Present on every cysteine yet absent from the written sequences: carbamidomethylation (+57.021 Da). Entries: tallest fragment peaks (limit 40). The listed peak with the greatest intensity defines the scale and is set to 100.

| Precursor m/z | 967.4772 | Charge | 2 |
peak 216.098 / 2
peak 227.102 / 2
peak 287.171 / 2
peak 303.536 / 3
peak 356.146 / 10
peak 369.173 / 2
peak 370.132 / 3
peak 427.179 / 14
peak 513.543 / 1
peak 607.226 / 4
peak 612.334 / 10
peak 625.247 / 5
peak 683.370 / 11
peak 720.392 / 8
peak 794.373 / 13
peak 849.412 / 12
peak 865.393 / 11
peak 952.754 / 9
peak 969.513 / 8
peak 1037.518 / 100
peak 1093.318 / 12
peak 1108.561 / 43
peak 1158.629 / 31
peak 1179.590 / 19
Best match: TNPEEAIAAPAADAPAEAPK, probability 90%
Formula: C83H132N22O31 | Mass error: -1.6 ppm | Explained intensity: 65% | Bond coverage: 6 of 19 | From protein: proline--tRNA ligase (CHLRE_10g429100v5, A0A2K3D9Q8) | Species: Chlamydomonas reinhardtii | Stretches of unproven order: T1-N2, P3-I7, P10-D13, P15-K20
Identified fragments:
- y6, 612.334
- y7, 683.370
- y11, 1037.518
- y12, 1108.561
- y13, 1179.590
- b2, 216.098
- b6-NH3, 625.247
- internal-PE, 227.102
- internal-PEE, 356.146
- internal-APAE, 369.173
- internal-PEEA, 427.179

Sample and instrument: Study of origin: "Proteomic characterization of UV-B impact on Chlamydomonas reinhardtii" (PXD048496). The analysed material came from Chlamydomonas reinhardtii. Recorded for this sample: material: cells, membrane-enriched pellet; treatment: control (UV-B blocked); time: 16 h; medium: High Salt Medium. Digest: trypsin. Instrument | Q Exactive HF.